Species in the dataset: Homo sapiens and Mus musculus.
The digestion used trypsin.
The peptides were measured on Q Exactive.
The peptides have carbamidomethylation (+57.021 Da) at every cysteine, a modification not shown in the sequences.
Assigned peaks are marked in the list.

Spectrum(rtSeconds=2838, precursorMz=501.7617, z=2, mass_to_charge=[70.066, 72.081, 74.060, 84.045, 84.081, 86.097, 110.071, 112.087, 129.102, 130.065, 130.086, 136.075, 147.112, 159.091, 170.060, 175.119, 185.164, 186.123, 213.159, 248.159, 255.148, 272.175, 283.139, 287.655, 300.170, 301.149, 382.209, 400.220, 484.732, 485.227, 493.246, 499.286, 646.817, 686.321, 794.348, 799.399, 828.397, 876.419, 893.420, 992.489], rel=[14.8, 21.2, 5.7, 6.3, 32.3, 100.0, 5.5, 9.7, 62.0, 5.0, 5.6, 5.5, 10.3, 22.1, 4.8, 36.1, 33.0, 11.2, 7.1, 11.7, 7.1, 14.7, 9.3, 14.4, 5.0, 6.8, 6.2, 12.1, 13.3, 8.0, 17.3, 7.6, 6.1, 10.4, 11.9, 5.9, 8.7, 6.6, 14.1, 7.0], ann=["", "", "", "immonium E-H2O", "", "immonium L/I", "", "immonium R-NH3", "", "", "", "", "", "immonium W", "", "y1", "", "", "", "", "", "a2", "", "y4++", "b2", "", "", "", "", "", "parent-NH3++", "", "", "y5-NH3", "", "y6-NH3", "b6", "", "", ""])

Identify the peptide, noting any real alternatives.
  WLEQRDR	0.85

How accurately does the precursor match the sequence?
Compared with the calculated m/z (501.7594), the error amounts to +4.6 ppm.

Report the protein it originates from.
Splicing factor 3A subunit 1 (SF3A1, Q15459, Homo sapiens), residues 438 to 444; number of other genes with the same peptide: 1.

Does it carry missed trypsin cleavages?
1, after R5.

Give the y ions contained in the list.
y1 and y4.